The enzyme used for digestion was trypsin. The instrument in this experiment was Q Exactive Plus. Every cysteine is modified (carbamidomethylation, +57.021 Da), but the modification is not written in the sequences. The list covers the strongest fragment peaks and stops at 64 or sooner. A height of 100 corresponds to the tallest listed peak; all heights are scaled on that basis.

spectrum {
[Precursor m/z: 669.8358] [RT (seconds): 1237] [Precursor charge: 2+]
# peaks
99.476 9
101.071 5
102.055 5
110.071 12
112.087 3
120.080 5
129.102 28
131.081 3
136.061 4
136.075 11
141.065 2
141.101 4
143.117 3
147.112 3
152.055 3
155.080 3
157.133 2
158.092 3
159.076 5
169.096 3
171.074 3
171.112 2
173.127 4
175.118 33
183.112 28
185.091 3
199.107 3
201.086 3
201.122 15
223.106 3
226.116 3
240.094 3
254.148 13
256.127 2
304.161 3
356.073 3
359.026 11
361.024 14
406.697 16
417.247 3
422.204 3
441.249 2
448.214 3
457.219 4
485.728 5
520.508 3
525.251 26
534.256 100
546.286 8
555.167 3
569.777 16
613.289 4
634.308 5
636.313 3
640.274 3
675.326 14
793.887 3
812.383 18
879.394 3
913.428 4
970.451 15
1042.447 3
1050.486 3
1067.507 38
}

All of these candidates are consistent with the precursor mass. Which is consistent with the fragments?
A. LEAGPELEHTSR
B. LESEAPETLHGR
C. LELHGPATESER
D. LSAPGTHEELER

D
Totals of matched b and y ions: 2 for A, 2 for B, 3 for C and 16 for D.

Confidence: almost certain, 99%
Peaks accounted for: y1 +R (175.12), y2 +E (304.16), y3 +L (417.25), y4 +E (546.29), y5 +E (675.33), y6 +H (812.38), y6 2+ (406.70), y7 +T (913.43), y7 2+ (457.22), y8 +G (970.45), y8 2+ (485.73), y9 +P (1067.51), y9 2+ (534.26), y10 2+ +A (569.78), y11 2+ +S (613.29), b2 +LS (201.12), y1-NH3 (158.09), y7-H2O 2+ (448.21), y9-NH3 (1050.49), y9-H2O 2+ (525.25), b2-H2O (183.11), b3-H2O (254.15), a2 (173.13), int. SA-CO (131.08), int. SA-H2O (141.07), int. AP-CO (141.10), int. PG (155.08), int. SA (159.08), int. AP (169.10), int. APG (226.12), int. SAP (256.13), immonium E (102.06), immonium H (110.07), immonium R-NH3 (112.09)